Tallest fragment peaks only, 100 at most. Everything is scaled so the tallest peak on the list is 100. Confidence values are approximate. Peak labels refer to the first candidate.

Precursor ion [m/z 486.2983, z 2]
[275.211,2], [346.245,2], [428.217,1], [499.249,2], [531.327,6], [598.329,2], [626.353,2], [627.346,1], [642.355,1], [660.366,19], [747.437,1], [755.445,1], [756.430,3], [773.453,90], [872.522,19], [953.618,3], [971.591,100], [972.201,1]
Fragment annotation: 275.211 -> y2, 346.245 -> y3, 531.327 -> y5, 660.366 -> y6, 773.453 -> y7, 872.522 -> y8, 626.353 -> b6, 642.355 -> y6-H2O, 755.445 -> y7-H2O, 756.430 -> y7-NH3, 971.591 -> prec, 428.217 -> internal-LENA, 627.346 -> b6 13C
Top candidate: VVLENAAKK (confidence 99%)
Formula: C43H78N12O13
Calculated monoisotopic mass: 970.5811 Da
Error: +0.9 ppm
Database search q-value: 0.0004
Observed mass: 970.582 Da
Residues whose order the peaks leave open: N5-A6

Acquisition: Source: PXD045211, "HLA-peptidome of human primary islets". Sample: Homo sapiens. The sample: material: pancreatic islets; clinical group: non-diabetic donor; treatment: none (untreated); extract: HLA class I-bound peptides (W6/32 immunoprecipitation). Sample preparation did not include digestion with a protease. The instrument used was timsTOF SCP.